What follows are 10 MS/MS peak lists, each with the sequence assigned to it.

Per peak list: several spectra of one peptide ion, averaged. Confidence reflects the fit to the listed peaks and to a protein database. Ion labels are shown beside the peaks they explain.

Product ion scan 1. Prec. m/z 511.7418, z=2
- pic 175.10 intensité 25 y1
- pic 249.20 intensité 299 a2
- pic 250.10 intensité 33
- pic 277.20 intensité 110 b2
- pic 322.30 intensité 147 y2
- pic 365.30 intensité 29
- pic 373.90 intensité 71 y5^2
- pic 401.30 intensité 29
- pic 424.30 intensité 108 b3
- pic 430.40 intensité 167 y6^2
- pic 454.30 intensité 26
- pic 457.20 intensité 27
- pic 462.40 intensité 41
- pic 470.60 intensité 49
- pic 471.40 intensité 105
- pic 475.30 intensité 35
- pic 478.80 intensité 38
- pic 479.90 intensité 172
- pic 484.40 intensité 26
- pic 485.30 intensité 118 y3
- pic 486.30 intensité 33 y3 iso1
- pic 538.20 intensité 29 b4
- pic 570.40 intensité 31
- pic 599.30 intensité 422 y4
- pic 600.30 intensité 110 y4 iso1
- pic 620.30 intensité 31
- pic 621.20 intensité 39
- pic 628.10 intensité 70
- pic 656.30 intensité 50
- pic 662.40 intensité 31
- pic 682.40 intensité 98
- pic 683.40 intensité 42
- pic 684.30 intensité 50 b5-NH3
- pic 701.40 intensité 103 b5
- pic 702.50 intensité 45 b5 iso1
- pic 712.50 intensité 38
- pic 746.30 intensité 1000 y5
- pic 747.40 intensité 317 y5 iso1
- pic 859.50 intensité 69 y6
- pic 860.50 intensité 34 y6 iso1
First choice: YLM(+15.99)NYFR, almost certain
Explained intensity: 76%; Cleavages seen: 6 of 6; Order not fixed by the main ion series: none

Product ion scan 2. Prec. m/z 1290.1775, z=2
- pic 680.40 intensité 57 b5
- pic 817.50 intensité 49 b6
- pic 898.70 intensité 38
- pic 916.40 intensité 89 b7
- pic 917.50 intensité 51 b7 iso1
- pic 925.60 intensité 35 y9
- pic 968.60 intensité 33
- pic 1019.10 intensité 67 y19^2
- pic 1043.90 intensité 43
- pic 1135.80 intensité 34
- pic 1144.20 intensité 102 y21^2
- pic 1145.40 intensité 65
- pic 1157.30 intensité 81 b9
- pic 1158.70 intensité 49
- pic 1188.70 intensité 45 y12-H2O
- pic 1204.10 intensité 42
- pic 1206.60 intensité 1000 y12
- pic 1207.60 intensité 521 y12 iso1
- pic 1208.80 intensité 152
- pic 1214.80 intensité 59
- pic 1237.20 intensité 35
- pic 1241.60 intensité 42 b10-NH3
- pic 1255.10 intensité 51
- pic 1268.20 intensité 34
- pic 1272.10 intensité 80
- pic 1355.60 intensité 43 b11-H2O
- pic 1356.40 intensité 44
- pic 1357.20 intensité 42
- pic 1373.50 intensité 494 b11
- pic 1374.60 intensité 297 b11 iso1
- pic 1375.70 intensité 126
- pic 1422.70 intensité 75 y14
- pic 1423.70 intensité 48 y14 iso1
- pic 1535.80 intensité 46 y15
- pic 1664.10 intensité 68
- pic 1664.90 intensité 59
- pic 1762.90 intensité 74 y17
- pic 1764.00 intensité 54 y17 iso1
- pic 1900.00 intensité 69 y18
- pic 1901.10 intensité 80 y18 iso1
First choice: YELHHHVQITDPAIVAAATLSHR, highly likely
Explained intensity: 76%; Cleavages seen: 9 of 22; Order not fixed by the main ion series: Y1-E2, L3-H4, T10-D11, P12-I14, V15-R23

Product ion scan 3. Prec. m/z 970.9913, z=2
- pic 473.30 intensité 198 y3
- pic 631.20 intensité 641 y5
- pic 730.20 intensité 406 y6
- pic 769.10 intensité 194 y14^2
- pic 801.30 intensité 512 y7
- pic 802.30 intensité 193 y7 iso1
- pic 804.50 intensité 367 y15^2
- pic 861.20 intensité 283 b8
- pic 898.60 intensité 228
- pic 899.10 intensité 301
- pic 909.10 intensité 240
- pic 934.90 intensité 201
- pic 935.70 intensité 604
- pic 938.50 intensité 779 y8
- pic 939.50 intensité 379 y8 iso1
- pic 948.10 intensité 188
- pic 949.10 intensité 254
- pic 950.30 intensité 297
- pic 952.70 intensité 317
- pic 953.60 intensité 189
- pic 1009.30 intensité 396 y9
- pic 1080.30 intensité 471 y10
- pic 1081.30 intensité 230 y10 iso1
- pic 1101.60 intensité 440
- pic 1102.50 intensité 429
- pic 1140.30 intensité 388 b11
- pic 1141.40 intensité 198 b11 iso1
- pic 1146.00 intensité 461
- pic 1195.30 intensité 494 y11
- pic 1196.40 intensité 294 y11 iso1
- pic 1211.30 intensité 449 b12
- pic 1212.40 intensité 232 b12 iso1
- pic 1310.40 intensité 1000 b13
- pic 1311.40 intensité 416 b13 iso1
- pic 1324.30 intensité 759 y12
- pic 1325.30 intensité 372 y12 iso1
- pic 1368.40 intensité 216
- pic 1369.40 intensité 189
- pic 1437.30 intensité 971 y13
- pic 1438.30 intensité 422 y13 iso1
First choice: YGIAVIEDAAHAVGTYYK, almost certain
Explained intensity: 71%; Cleavages seen: 12 of 17; Order not fixed by the main ion series: Y1-I3, G14-T15, Y16-K18

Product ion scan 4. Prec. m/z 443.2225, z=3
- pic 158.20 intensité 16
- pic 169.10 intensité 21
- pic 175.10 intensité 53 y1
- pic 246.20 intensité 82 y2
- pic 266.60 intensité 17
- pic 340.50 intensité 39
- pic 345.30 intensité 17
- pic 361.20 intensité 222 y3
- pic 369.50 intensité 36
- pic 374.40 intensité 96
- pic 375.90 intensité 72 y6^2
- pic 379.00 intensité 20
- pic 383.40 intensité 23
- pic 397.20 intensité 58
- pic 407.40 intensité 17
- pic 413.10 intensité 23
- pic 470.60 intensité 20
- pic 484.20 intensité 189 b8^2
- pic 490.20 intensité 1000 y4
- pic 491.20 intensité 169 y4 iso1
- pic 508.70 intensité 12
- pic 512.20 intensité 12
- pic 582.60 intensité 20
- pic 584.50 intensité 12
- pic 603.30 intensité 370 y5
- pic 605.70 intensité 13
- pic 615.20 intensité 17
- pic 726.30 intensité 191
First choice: YIAETFLEDAR, almost certain
Explained intensity: 76%; Cleavages seen: 6 of 10; Order not fixed by the main ion series: Y1-T5

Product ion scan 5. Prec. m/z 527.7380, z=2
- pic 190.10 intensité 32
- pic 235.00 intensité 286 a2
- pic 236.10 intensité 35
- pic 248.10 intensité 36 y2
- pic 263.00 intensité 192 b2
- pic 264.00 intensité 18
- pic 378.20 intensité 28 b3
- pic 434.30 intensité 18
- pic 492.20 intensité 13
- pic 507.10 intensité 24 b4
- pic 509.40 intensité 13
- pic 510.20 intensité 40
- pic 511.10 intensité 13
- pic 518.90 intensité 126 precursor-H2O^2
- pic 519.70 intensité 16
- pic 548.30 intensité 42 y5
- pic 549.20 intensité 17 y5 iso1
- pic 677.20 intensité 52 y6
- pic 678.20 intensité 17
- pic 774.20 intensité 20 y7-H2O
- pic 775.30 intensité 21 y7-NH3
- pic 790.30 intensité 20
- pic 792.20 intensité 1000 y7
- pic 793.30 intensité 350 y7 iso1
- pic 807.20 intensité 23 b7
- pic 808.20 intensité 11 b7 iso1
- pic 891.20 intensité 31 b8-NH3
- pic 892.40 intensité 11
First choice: YVDENGETK, almost certain
Explained intensity: 90%; Cleavages seen: 4 of 8; Order not fixed by the main ion series: Y1-V2, N5-E7, T8-K9

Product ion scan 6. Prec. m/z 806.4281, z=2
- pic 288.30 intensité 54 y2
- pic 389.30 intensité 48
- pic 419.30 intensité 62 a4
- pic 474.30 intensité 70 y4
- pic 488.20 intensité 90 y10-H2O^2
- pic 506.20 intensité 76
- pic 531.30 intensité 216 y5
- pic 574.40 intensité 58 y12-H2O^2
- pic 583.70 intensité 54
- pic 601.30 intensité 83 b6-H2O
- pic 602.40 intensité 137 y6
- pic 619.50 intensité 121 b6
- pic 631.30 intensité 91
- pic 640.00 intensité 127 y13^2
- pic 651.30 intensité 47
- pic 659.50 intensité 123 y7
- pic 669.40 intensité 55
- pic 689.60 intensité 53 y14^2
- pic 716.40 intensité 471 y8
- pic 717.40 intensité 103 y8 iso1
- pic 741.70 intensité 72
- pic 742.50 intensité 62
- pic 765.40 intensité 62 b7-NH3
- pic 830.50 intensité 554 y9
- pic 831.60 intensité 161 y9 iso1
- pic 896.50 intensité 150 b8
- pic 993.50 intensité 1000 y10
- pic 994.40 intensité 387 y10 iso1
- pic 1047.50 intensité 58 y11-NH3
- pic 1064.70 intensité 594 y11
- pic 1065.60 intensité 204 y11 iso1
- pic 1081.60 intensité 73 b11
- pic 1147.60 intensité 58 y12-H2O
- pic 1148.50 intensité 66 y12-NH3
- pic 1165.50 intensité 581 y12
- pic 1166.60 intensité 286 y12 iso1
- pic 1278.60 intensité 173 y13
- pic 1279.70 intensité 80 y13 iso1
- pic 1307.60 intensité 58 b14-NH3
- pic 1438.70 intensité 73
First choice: YAVITAYNGGAGSVLR, almost certain
Explained intensity: 92%; Cleavages seen: 12 of 15; Order not fixed by the main ion series: Y1-A2, S13-V14, L15-R16

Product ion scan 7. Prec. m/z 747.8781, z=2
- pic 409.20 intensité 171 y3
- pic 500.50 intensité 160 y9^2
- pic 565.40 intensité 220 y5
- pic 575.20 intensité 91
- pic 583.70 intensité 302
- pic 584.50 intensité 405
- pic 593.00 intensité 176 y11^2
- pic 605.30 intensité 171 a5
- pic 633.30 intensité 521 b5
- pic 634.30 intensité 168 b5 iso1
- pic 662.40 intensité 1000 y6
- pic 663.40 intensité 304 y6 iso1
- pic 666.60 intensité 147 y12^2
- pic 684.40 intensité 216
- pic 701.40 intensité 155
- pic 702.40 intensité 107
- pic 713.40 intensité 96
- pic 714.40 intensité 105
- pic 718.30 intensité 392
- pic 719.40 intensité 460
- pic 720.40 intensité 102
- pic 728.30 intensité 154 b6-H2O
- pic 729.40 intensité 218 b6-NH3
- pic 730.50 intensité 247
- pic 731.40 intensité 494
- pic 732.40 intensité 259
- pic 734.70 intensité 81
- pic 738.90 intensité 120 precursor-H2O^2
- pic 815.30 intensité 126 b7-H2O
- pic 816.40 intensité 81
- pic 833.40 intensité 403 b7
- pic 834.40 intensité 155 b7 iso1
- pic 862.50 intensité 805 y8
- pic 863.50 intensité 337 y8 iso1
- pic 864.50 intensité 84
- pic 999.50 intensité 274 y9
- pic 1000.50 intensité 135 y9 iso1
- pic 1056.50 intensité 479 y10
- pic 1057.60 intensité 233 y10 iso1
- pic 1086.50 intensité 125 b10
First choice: YFQGHISPGVYAR, almost certain
Explained intensity: 64%; Cleavages seen: 8 of 12; Order not fixed by the main ion series: I6-S7, G9-V10, Y11-R13

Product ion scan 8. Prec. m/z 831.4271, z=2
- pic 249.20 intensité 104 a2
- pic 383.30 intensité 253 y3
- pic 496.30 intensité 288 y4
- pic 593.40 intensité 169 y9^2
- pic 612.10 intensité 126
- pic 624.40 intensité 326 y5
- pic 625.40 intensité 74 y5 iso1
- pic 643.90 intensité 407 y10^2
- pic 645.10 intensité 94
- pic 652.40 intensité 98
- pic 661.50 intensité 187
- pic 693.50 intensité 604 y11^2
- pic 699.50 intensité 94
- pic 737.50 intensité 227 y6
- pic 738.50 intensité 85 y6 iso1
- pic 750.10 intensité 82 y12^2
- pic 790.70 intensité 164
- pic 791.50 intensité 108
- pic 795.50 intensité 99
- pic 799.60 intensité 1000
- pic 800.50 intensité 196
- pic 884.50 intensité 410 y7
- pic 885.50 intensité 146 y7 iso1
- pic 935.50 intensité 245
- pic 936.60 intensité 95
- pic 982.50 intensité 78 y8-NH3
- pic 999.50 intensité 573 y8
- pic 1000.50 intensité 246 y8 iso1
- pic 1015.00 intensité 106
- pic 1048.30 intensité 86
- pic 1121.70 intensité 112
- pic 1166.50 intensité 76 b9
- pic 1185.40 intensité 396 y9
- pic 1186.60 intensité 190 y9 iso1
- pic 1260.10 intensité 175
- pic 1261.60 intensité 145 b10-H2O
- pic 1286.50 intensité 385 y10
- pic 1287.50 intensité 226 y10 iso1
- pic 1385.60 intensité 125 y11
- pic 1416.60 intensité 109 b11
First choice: YIVTWDM(+15.99)LQIHAR, almost certain
Explained intensity: 66%; Cleavages seen: 11 of 12; Order not fixed by the main ion series: A12-R13

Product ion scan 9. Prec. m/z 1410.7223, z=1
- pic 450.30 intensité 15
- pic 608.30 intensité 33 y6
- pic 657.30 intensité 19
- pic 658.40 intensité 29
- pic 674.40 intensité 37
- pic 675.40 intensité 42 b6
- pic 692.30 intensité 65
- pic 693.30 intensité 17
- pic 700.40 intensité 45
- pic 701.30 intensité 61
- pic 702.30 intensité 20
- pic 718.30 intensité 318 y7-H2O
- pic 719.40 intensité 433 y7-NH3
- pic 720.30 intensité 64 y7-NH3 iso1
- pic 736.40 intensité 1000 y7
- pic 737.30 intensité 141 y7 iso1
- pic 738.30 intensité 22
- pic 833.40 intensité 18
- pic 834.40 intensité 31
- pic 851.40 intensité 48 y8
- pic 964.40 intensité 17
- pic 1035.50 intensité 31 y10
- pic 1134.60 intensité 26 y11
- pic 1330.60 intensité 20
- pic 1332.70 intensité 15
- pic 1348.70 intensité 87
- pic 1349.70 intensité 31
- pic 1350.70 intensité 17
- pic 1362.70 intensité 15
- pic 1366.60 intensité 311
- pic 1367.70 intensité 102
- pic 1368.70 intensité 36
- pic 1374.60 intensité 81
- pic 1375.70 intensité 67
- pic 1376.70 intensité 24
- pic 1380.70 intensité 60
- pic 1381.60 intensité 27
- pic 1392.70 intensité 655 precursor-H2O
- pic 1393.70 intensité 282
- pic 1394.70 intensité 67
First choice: YIVALDQGTTSSR, almost certain
Explained intensity: 63%; Cleavages seen: 5 of 12; Order not fixed by the main ion series: Y1-I2, A4-L5, G8-R13

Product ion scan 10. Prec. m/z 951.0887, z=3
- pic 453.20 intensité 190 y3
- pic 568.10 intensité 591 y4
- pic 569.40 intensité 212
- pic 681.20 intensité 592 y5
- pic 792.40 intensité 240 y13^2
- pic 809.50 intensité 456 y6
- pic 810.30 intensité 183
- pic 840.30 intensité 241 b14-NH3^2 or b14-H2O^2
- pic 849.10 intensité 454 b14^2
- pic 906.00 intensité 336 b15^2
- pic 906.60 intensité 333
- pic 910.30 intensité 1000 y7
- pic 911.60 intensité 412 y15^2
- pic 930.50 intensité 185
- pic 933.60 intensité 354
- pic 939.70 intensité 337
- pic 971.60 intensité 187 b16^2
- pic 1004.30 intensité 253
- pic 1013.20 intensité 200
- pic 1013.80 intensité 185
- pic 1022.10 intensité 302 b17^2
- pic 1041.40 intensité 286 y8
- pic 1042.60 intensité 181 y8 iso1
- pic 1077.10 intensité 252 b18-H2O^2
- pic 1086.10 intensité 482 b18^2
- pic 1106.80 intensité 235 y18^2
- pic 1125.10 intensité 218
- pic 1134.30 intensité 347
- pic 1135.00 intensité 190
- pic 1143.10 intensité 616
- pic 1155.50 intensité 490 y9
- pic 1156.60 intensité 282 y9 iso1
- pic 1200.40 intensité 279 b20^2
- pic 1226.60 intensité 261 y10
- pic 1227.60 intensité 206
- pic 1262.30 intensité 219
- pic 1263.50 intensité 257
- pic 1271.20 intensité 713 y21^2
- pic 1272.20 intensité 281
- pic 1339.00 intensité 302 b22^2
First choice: YFSEINEFTHEDLANMTQIDYDR, almost certain
Explained intensity: 66%; Cleavages seen: 13 of 22; Order not fixed by the main ion series: Y1-F2, S3-I5, N6-F8, T9-H10, E11-L13, Y21-D22

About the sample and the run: Sample: Escherichia coli. Peptide fragmentation: CID. Expect fragment mass errors of up to 0.5 m/z.